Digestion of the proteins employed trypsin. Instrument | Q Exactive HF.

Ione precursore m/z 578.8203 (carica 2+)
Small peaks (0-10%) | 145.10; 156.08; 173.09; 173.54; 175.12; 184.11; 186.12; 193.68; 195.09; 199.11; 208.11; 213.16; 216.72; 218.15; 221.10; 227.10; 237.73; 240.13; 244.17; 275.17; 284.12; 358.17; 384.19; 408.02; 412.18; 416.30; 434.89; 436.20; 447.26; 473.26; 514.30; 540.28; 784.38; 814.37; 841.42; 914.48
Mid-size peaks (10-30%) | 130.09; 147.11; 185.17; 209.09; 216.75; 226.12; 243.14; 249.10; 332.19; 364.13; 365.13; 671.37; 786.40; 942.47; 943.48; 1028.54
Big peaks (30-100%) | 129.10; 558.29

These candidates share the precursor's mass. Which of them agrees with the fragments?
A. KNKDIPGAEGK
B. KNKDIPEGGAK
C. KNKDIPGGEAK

Answer: B
Compare the matched b and y ions: 7 for A, 10 for B and 8 for C.

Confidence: 99%
Explained peaks:
mz,ion
129.10,y1-H2O
130.09,y1-NH3
147.11,y1
218.15,y2
226.12,b2-NH3
243.14,b2
275.17,y3
284.12,PEG internal
332.19,y4
358.17,NKD internal
412.18,PEGGA internal
540.28,y6-H2O
558.29,y6
671.37,y7
786.40,y8
914.48,y9
1028.54,y10